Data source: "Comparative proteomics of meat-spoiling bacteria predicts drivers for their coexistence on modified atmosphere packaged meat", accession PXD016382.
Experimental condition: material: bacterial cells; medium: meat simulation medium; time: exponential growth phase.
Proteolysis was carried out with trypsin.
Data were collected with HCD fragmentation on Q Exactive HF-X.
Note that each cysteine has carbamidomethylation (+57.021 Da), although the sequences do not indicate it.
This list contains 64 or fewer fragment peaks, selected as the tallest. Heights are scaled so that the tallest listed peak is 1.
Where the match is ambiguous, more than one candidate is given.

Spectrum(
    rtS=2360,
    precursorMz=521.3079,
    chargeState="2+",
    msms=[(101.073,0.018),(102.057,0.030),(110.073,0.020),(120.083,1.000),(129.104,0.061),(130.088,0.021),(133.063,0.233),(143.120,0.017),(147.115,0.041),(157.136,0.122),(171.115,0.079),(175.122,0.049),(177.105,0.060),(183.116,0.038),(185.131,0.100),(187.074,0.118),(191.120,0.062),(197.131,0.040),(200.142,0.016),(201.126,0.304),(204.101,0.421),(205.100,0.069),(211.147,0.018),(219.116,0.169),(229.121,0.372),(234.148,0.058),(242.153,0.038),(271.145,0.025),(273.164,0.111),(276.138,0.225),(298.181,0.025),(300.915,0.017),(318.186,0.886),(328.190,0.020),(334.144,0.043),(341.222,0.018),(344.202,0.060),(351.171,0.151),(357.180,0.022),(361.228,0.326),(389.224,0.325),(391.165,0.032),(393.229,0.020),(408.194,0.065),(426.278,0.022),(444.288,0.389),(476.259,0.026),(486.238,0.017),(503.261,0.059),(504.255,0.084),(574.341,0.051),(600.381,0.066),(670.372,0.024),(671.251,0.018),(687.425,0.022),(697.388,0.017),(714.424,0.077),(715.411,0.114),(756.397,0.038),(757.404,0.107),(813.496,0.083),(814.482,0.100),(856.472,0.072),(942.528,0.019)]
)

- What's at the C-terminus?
  Residue: lysine (K).

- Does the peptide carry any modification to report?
  The answer is no.

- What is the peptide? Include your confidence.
  1. VEVNGVPLSK | secure

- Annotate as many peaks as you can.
  147.115 is y(1) | 234.148 is y(2) | 444.288 is y(4) | 600.381 is y(6) | 714.424 is y(7) | 813.496 is y(8) | 229.121 is b(2) | 328.190 is b(3) | 129.104 is y(1)-H2O | 130.088 is y(1)-NH3 | 426.278 is y(4)-H2O | 201.126 is a(2) | 271.145 is internal VNG | 298.181 is internal PLS | 102.057 is imm E

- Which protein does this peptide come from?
  Pseudouridine synthase (rluB, A0A1D2LJ05, Brochothrix thermosphacta), residues 48 to 57.

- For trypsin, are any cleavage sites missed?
  No, none.